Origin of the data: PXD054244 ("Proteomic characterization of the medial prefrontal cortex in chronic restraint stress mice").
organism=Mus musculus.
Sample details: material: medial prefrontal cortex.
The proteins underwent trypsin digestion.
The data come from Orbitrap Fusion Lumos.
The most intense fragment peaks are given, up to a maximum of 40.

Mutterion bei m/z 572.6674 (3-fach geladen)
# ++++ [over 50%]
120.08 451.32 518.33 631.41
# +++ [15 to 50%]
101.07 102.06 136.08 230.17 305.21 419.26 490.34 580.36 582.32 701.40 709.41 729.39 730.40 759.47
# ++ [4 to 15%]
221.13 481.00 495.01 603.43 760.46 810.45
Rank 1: [+304.2071]-NVLQFTEEK[+304.2071]
Confidence: 99%
Elemental formula: C65[13C]14H128N14[15N]4O23 | Monoisotopic mass: 1714.9751 Da | Precursor error: +3.1 ppm | Share of listed intensity explained: 73% | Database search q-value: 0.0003 | From protein: Chromosome alignment-maintaining phosphoprotein 1 (Champ1, Q8K327) | Protein's organism: Mus musculus | Measured neutral mass: 1714.980 Da | Residues whose order the peaks leave open: none
Annotation: 101.07 = immonium Q; 102.06 = immonium E; 120.08 = immonium F; 305.21 = tag ion; 419.26 = b1; 451.32 = y1; 490.34 = a2; 518.33 = b2; 580.36 = y2; 631.41 = b3; 709.41 = y3; 759.47 = b4; 810.45 = y4